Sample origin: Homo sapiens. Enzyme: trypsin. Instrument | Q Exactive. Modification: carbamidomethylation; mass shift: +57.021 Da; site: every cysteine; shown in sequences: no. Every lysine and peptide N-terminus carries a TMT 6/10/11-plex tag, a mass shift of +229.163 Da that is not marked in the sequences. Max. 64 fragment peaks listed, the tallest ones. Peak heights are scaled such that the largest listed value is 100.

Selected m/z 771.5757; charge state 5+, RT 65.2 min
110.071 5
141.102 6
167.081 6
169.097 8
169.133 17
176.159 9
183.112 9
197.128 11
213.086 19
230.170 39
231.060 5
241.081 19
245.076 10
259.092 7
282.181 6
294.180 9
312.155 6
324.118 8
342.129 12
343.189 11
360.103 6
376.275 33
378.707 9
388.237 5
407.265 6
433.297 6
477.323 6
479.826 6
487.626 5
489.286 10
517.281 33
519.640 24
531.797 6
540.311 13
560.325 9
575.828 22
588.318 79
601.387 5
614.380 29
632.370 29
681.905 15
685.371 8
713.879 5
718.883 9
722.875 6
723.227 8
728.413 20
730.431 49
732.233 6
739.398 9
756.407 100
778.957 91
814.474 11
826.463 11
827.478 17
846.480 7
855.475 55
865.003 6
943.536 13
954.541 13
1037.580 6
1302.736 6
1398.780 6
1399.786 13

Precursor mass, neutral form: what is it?
A neutral mass of 3852.842 Da follows from (m/z − 1.00728) × 5.

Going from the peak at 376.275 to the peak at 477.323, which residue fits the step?
That is a gap of 101.048, so it matches threonine (T) (residue mass 101.048).

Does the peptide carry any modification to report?
Yes, the peptide has phosphorylation on T9.

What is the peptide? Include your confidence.
GTEAPAVVT(+79.97)EEEDDDEETAPPVIAPRPDHTK (90%) / GTEAPAVVTEEEDDDEET(+79.97)APPVIAPRPDHTK (5%)
The site of the modification is ambiguous.

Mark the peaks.
- immonium H, 110.07
- int AP-CO, 141.10
- int AP, 169.10
- int PV-CO, 169.13
- int PV, 197.13
- int PD, 213.09
- cleaved tag, 230.17
- int DD, 231.06
- int EE-H2O, 241.08
- int ED, 245.08
- int EE, 259.09
- int IAP, 282.18
- int PPV, 294.18
- int EDD, 360.10
- y1, 376.28
- b2, 388.24
- int PPVI, 407.27
- y2, 477.32
- a3, 489.29
- b3, 517.28
- y12 3+, 519.64
- y7-NH3 2+, 531.80
- y7 2+, 540.31
- a4, 560.33
- y8 2+, 575.83
- b4, 588.32
- y3, 614.38
- y9 2+, 632.37
- y10 2+, 681.91
- b5, 685.37
- a6, 728.41
- y11 2+, 730.43
- b6, 756.41
- y12 2+, 778.96
- y13 2+, 814.47
- y5, 826.46
- a7, 827.48
- b7, 855.48
- y14 2+, 865.00
- b8, 954.54
- b9-H3PO4, 1037.58

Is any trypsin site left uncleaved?
No site was missed.

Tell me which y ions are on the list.
y1, y2, y3, y5, y7, y8, y9, y10, y11, y12, y13 and y14.

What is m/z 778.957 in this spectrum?
The m/z 778.957 peak is y12 2+, meaning the last 12 residues (PPVIAPRPDHTK), charge 2+.